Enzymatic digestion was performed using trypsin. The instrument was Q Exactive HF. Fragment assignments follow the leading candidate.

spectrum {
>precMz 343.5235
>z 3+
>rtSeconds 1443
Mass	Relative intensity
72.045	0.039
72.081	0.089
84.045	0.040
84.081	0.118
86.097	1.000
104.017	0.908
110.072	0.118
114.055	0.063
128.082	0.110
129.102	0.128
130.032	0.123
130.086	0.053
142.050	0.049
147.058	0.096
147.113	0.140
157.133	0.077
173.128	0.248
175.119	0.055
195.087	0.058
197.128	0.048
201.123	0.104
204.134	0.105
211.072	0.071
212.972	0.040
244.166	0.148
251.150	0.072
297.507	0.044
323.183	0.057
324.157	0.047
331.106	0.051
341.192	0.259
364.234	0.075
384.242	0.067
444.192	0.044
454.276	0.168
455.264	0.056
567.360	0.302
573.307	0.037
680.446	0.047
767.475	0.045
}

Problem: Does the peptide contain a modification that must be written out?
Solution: Yes, as follows: propionamide on C1.

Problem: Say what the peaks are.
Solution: 147.11 = y_1 +K, 204.13 = y_2 +G, 341.19 = y_3 +H, 454.28 = y_4 +I, 567.36 = y_5 +L, 680.45 = y_6 +I, 767.48 = y_7 +S, 384.24 = y_7++, 129.10 = y_1-H2O, 130.09 = y_1-NH3, 323.18 = y_3-H2O, 331.11 = b_3-H2O, 444.19 = b_4-H2O, 147.06 = a_1, 173.13 = internal-SI-CO, 195.09 = internal-HG, 201.12 = internal-SI, 251.15 = internal-IH, 364.23 = internal-LIH, 84.08 = immonium K-NH3, 86.10 = immonium L/I, 110.07 = immonium H

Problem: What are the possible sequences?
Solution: C[Propionamide]SSILIHGK
Confidence: 0.99
Competing matches: nothing close

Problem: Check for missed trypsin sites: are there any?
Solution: Missed sites: 0.

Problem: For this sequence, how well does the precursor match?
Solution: The m/z calculates to 343.5234, so the error is +0.2 ppm.